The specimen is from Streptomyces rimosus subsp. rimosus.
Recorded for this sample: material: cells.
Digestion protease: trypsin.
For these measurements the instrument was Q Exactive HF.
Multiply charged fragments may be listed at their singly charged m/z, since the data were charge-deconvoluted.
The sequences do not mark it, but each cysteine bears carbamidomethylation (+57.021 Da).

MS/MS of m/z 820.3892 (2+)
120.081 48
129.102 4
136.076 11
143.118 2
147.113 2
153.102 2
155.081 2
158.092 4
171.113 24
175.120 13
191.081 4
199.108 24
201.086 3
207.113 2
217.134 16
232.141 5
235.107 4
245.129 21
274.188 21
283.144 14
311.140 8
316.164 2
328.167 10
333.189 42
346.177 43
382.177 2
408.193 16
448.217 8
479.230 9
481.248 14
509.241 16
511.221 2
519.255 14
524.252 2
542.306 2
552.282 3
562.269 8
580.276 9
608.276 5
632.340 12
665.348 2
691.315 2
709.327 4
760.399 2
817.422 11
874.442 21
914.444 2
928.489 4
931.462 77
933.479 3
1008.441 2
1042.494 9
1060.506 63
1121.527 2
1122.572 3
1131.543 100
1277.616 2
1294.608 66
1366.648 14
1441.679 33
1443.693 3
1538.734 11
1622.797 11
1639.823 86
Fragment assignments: y1 +R at 175.120 | y2 +G at 232.141 | y3 +T at 333.189 | y4 +D at 448.217 | y5 +A at 519.255 | y6 +L at 632.340 | y7 +Q at 760.399 | y8 +G at 817.422 | y9 +G at 874.442 | y10 +G at 931.462 | y11 +E at 1060.506 | y12 +A at 1131.543 | y13 +Y at 1294.608 | y14 +F at 1441.679 | y15 +P at 1538.734 | b2 +TP at 199.108 | b3 +F at 346.177 | b4 +Y at 509.241 | b5 +A at 580.276 | b6 +E at 709.327 | b10 at 1008.441 | b11 +L at 1121.527 | y1-NH3 at 158.092 | y3-NH3 at 316.164 | y10-NH3 at 914.444 | y11-H2O at 1042.494 | b3-H2O at 328.167 | b5-H2O at 562.269 | b6-H2O at 691.315 | a2 at 171.113 | a4 at 481.248 | a5 at 552.282 | int(AE) at 201.086 | int(YA-CO) at 207.113 | int(PF-CO) at 217.134 | int(YA) at 235.107 | int(PF) at 245.129 | int(FY-CO) at 283.144 | int(FY) at 311.140 | int(FYA) at 382.177 | int(PFY) at 408.193 | int(PFYA) at 479.230 | int(FYAE) at 511.221 | int(PFYAE) at 608.276 | immonium F at 120.081 | immonium Y at 136.076
Top hit: TPFYAEGGGQLADTGR
Confidence: almost certain, 99%
Alternative assignments: n/a
Modifications: none
Theoretical neutral mass: 1638.7638 Da
Error: +0.0 ppm
Backbone bonds with an ion: 15 of 15
Precursor neutral mass: 1638.764 Da